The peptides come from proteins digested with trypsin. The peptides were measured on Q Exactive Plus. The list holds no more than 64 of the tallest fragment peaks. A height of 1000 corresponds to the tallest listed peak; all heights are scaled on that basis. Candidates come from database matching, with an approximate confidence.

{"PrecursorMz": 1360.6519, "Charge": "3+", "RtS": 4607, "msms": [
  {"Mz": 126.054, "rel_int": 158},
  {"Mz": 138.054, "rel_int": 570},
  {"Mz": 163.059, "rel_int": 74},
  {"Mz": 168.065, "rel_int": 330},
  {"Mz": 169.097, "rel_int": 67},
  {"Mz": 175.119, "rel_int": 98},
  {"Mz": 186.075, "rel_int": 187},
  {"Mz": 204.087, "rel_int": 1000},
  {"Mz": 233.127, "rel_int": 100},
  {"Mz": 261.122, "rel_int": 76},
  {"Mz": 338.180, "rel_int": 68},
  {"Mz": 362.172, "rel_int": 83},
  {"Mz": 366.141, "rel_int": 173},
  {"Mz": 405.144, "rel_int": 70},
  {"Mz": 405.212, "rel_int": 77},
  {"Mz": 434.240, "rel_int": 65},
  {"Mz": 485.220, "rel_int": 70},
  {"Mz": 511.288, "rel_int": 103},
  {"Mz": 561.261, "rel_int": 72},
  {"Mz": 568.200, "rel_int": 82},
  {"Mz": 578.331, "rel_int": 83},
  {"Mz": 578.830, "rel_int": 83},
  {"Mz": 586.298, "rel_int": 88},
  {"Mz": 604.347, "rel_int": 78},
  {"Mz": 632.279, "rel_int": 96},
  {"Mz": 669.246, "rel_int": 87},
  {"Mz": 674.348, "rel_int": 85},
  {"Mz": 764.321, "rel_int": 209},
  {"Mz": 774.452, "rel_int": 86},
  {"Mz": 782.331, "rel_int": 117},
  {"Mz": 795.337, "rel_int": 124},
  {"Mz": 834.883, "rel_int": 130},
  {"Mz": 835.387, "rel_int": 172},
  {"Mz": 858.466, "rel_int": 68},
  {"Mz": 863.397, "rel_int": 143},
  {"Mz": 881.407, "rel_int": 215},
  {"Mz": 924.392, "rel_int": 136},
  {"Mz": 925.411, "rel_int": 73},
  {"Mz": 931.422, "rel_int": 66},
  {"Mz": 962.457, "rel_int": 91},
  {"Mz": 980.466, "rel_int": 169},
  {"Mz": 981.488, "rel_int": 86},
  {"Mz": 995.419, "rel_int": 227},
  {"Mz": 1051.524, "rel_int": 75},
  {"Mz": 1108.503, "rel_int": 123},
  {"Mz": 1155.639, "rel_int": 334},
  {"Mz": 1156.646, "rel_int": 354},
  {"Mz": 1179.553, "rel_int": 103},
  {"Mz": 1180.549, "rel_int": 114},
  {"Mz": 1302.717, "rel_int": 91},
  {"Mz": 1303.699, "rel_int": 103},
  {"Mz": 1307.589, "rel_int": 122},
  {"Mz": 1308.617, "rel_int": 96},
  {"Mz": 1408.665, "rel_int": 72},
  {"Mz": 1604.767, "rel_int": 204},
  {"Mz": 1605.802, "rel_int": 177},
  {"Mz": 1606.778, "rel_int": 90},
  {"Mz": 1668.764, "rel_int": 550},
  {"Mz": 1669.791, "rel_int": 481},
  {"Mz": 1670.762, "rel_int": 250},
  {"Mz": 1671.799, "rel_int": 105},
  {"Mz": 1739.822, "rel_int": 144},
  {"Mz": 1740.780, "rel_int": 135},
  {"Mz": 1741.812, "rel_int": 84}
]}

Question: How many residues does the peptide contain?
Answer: Residues: 37.

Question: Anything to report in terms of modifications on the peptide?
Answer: Yes, report oxidation on M3 and oxidation on M35.

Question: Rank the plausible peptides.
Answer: GAM[Oxidation]EYTIVVAETADSPATLQYLAPYTGAALAEYFM[Oxidation]YR
Probability correct: 99%

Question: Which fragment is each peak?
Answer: 175.119 is y1 | 338.180 is y2 | 405.144 is b4 | 405.212 is int LQY | 485.220 is y3 | 561.261 is int PYTGAA | 568.200 is b5 | 632.279 is y4 | 669.246 is b6 | 674.348 is int PATLQY | 764.321 is b7-H2O | 782.331 is b7 | 795.337 is y5 | 834.883 is y14^2+ | 835.387 is y14^2+ iso1 | 863.397 is b8-H2O | 881.407 is b8 | 924.392 is y6 | 931.422 is y7-CH4SO | 962.457 is b9-H2O | 980.466 is b9 | 995.419 is y7 | 1051.524 is b10 | 1108.503 is y8 | 1179.553 is y9 | 1180.549 is b11 | 1307.589 is y11 | 1408.665 is y12 | 1604.767 is y14-CH4SO | 1668.764 is y14 | 1739.822 is y15

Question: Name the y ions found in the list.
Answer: y1, y2, y3, y4, y5, y6, y7, y8, y9, y11, y12, y14 and y15.